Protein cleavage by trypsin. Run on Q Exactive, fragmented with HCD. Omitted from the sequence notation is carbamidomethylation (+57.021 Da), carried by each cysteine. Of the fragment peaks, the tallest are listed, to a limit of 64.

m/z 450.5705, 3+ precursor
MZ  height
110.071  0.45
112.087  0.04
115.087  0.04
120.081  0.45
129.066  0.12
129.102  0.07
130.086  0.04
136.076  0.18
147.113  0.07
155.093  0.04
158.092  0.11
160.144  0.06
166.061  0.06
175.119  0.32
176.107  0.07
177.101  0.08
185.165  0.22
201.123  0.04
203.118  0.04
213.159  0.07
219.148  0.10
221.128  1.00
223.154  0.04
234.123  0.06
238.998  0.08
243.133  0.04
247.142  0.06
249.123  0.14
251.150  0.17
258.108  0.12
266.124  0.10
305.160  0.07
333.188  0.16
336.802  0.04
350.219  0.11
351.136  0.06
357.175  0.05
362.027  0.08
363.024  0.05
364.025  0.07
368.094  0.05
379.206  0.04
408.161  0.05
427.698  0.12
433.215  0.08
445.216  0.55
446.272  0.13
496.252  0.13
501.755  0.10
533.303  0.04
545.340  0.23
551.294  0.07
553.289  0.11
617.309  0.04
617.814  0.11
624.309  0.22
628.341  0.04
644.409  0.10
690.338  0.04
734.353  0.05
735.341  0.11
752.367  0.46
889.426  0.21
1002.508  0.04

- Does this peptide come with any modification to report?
  No.

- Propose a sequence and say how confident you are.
  TFVLHQQYGTR
Reliability: very high

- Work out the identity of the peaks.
  175.12 y_1; 333.19 y_3; 496.25 y_4; 624.31 y_5; 752.37 y_6; 889.43 y_7; 445.22 y_7²⁺; 1002.51 y_8; 501.76 y_8²⁺; 551.29 y_9²⁺; 249.12 b_2; 158.09 y_1-NH3; 734.35 y_6-H2O; 735.34 y_6-NH3; 221.13 a_2; 185.17 internal VL-CO; 213.16 internal VL; 219.15 internal FV-CO; 223.15 internal LH-CO; 247.14 internal FV; 251.15 internal LH; 266.12 internal HQ; 350.22 internal VLH; 379.21 internal LHQ; 110.07 H immonium; 112.09 R-NH3 immonium; 120.08 F immonium; 136.08 Y immonium

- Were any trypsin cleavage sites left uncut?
  Count: 0.